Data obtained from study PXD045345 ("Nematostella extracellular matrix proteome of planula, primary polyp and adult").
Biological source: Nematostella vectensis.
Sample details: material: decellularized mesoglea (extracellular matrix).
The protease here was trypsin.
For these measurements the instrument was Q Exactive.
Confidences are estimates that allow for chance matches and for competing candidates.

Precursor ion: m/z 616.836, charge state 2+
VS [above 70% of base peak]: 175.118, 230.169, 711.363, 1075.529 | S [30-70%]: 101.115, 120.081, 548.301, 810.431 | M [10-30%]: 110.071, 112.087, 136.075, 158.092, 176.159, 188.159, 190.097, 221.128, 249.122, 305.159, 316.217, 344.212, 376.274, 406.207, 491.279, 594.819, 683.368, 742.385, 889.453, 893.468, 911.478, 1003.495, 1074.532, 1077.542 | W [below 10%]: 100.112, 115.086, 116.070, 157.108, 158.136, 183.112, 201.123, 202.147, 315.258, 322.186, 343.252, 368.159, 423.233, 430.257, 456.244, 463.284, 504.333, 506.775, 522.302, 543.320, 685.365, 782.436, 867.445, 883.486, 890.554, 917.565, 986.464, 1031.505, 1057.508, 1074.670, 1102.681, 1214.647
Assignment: (tmt)-NFGYVTFR
Reliability: 0.99
Also possible: nothing close
Modified residues: a TMT 6/10/11-plex tag on the N-terminus | Calculated monoisotopic mass: 1231.6552 Da | Precursor neutral mass: 1231.657 Da | Residues whose order the peaks leave open: none
Assigned peaks: 112.087 = imm R-NH3 | 120.081 = imm F | 136.075 = imm Y | 157.108 = y1-H2O | 158.092 = y1-NH3 | 175.118 = y1 | 183.112 = int VT-H2O | 201.123 = int VT | 221.128 = int TF-CO | 230.169 = tag ion | 249.122 = int TF | 305.159 = y2-NH3 | 316.217 = a1 | 322.186 = y2 | 344.212 = b1 | 368.159 = int FGY | 406.207 = y3-NH3 | 423.233 = y3 | 463.284 = a2 | 491.279 = b2 | 522.302 = y4 | 548.301 = b3 | 683.368 = a4 | 685.365 = y5 | 711.363 = b4 | 742.385 = y6 | 782.436 = a5 | 810.431 = b5 | 883.486 = a6 | 889.453 = y7 | 893.468 = b6-H2O | 911.478 = b6